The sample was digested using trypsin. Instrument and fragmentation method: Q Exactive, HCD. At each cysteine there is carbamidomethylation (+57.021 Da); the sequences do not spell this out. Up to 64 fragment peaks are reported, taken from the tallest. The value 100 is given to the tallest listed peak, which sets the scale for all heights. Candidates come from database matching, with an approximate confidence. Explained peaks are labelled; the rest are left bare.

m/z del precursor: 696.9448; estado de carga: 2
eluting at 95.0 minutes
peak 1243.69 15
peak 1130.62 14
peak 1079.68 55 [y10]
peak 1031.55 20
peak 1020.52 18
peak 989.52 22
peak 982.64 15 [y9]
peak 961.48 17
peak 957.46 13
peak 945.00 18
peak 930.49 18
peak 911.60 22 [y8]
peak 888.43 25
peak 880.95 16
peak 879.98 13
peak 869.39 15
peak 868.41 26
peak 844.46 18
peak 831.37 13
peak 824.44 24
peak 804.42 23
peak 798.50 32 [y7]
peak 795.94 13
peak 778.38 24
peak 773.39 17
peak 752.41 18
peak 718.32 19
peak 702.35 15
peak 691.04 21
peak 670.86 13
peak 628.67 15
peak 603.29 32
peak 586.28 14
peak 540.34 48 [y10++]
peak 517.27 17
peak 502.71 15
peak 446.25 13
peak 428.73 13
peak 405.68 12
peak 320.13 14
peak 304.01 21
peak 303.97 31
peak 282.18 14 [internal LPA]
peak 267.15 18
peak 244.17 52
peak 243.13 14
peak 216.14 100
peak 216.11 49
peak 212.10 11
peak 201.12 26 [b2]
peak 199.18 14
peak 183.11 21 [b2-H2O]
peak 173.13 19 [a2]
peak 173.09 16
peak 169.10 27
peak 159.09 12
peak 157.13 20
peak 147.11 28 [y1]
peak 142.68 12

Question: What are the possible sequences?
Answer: VTLPAITPIVLQK (confident, 99%)

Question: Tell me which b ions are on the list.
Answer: b2.

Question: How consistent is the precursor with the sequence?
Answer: Theory gives m/z 696.9449; the error is then -0.1 ppm.

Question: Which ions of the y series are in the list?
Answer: y1, y7, y8, y9 and y10.